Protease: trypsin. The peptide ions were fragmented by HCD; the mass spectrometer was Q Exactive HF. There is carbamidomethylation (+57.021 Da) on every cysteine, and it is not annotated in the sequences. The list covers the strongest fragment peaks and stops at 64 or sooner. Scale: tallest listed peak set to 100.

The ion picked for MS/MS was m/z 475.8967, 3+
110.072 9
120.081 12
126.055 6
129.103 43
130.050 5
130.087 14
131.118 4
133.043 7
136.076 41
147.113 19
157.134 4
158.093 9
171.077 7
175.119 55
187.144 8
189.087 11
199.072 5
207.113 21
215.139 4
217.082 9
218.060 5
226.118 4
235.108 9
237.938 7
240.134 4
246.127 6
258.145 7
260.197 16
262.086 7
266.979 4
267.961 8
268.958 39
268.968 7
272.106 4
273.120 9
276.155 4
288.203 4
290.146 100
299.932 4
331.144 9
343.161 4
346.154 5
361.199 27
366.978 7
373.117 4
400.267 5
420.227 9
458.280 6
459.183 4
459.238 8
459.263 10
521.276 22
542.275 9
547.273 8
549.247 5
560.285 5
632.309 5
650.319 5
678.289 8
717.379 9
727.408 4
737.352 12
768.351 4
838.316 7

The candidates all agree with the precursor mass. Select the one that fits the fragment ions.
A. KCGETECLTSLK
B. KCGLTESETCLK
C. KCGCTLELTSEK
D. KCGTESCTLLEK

Candidate B, KCGLTESETCLK.

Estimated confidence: 99%
Peaks accounted for: y1-H2O 129.10, y4 521.28, y1 147.11, y2 260.20, y1-NH3 130.09, y6 737.35, b5-H2O 542.28, y3 420.23, b4 459.24, imm C(cam) 133.04, y5-H2O 632.31, b3 346.15, y5 650.32, b5 560.29, b2-NH3 272.11